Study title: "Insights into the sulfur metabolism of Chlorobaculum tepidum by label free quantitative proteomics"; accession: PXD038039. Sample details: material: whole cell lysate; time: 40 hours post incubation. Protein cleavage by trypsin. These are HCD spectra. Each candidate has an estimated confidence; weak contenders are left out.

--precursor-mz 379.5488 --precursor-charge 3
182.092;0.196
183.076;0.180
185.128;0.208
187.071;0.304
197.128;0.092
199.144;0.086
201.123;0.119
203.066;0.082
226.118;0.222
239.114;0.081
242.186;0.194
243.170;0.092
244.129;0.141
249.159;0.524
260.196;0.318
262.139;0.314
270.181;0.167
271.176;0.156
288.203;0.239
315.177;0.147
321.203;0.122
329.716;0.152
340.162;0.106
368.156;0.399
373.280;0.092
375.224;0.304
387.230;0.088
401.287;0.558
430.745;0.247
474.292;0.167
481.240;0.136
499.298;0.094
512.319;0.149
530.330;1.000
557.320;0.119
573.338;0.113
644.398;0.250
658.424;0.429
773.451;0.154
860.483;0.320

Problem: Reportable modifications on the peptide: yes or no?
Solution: Nope.

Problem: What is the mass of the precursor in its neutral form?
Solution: 1135.625 Da, obtained as 3 × (m/z − 1.00728).

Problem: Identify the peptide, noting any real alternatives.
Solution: YISDKELLR, 99%

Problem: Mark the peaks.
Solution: 201.123 [IS internal], 203.066 [SD internal], 244.129 [DK internal], 249.159 [a2], 271.176 [y2-NH3], 288.203 [y2], 321.203 [y5-NH3++], 329.716 [y5++], 387.230 [y6++], 401.287 [y3], 430.745 [y7++], 512.319 [y4-H2O], 530.330 [y4], 658.424 [y5], 773.451 [y6], 860.483 [y7]

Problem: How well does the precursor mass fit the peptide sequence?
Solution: The error is +0.7 ppm relative to the theoretical m/z of 379.5485.

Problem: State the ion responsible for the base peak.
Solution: That peak, m/z 530.330, is y4: the last 4 residues (ELLR), charge 1+.

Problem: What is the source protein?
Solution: Carotenoid isomerase, putative (CT0649, Q8KEN7), residues 183 to 191.